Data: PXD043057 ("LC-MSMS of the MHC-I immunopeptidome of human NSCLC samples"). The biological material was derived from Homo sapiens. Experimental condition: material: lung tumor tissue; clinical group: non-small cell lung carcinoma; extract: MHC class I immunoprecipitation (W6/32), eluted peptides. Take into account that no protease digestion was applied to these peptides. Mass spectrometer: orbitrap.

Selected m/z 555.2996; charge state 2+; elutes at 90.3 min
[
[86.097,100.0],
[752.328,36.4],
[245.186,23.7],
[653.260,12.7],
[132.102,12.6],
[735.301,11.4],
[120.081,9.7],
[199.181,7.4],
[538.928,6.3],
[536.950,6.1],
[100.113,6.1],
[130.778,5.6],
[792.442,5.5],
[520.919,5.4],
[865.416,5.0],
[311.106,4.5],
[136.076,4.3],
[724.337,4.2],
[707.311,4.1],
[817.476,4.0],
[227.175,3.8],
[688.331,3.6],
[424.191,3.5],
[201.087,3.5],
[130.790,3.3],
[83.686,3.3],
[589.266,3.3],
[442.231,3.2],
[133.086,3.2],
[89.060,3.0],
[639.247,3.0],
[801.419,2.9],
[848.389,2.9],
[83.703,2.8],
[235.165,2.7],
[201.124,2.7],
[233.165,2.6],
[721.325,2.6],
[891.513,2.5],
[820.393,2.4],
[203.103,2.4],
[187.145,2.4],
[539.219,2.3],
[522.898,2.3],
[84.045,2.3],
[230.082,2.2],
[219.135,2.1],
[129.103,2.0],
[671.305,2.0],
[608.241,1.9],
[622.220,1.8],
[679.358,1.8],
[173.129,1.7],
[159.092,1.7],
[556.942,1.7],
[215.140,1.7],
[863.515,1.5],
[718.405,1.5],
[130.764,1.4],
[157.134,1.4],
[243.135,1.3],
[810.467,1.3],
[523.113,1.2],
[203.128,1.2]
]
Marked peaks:
mz,ion
86.097,immonium L/I
752.328,b6
245.186,y2
653.260,b5
132.102,y1
735.301,b6-NH3
865.416,b7
311.106,b2
136.076,immonium Y
724.337,a6
227.175,y2-H2O
688.331,b6-CH4SO
424.191,b3
589.266,b5-CH4SO
442.231,IDNV internal
801.419,b7-CH4SO
848.389,b7-NH3
539.219,b4
Top hit: YM[+15.9949]IDNVILL
Confidence: 99%
Mods: oxidation on M2; Molecular formula: C51H84N10O15S; Calculated monoisotopic mass: 1108.5838 Da; Error: +0.7 ppm; Bond coverage: 7 of 8; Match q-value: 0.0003